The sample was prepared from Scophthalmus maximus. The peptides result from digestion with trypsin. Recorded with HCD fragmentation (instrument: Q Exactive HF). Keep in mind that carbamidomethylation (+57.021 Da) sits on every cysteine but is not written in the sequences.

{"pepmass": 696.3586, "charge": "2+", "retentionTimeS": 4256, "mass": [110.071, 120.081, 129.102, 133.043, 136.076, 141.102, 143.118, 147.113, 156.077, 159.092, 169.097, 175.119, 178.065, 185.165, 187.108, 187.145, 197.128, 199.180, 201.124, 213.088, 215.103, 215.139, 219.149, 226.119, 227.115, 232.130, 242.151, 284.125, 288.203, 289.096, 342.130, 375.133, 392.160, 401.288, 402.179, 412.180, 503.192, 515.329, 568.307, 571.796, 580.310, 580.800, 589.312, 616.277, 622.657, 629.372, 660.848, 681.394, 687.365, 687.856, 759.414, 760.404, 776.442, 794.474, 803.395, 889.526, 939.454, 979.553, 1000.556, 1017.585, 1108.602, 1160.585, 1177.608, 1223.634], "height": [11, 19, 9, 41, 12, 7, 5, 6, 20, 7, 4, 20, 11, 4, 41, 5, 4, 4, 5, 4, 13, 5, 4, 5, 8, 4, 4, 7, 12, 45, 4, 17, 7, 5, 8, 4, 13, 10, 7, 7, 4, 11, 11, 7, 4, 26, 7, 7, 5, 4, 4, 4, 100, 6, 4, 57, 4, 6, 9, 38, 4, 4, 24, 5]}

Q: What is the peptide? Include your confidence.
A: DVCQIFNNILR
Estimated probability: 99%

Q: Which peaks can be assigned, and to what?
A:
imm. F	120.081
imm. C(cam)	133.043
y1	175.119
a2	187.108
b2	215.103
internal QI	242.151
y2	288.203
internal CQ	289.096
b3	375.133
y3	401.288
internal CQI	402.179
b4	503.192
y4	515.329
y9-NH3++	580.800
y9++	589.312
b5	616.277
y5	629.372
y6-NH3	759.414
y6	776.442
y7	889.526
y8-NH3	1000.556
y8	1017.585
y9-NH3	1160.585
y9	1177.608